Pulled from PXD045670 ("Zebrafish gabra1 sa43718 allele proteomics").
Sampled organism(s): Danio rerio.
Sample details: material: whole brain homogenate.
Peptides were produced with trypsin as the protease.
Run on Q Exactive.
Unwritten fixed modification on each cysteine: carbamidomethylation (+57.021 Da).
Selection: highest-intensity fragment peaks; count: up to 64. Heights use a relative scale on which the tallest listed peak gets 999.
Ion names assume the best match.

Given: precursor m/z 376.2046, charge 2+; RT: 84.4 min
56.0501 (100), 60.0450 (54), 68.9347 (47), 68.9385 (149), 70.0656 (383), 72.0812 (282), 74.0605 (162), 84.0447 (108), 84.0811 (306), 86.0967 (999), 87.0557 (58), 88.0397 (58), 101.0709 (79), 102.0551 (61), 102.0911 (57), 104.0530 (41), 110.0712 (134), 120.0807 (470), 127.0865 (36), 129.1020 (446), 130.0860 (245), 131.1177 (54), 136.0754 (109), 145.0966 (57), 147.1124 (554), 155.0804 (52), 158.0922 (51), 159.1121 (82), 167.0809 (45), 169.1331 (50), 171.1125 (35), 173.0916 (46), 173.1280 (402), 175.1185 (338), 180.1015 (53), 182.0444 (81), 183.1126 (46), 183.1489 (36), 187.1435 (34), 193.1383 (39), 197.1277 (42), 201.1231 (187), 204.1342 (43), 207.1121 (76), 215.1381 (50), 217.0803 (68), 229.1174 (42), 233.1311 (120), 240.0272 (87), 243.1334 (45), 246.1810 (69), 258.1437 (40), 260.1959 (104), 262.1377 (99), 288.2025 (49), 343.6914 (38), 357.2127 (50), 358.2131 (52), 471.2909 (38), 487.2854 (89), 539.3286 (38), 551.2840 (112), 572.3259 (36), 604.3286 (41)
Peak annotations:
147.11,y1 +K
246.18,y2 +V
551.28,y5 +M(ox)GT
201.12,b2 +SI
129.10,y1-H2O
130.09,y1-NH3
487.29,y5-CH4SO
183.11,b2-H2O
60.05,a1
173.13,a2
258.14,int. GTV
72.08,imm(V)
74.06,imm(T)
84.08,imm(K-NH3)
86.10,imm(L/I)
104.05,imm(M)
Sequences that fit:
1. SIM(ox)GTVK (low)
2. SIVGM(ox)TK (very low)
The evidence is split between these peptides.
Measured neutral mass: 750.395 Da